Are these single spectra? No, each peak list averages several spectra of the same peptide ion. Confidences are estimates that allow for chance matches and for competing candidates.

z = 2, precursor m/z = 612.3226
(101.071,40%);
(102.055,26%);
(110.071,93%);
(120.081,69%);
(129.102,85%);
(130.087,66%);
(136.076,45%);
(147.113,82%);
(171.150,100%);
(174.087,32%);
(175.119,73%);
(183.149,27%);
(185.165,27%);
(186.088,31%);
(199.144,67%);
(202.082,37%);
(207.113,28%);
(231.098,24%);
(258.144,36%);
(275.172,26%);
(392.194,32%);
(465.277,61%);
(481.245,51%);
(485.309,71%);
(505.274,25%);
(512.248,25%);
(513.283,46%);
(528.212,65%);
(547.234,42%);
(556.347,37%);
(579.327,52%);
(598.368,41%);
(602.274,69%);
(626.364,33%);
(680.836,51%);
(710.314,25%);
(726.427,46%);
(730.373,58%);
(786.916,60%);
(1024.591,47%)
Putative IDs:
1. NSSELHAPLQK, 99%
Modifications: none
Elemental formula: C52H86N16O18
Bond coverage: 5 of 10
From protein: D-alanyl-D-alanine carboxypeptidase DacA (dacA, P0AEB2)
Protein positions: 344-354
Residues whose order the peaks leave open: N1-S2, S3-H6, P8-L9
Explained peaks: 110.071 = Imm-H, 129.102 = y1-18, 147.113 = y1, 485.309 = y4, 130.087 = y1-17, 101.071 = Imm-Q, 202.082 = b2, 556.347 = y5, 258.144 = y2-17, 174.087 = a2, 102.055 = Imm-E, 275.172 = y2

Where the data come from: Taxon: Escherichia coli. Ions fragmented via HCD.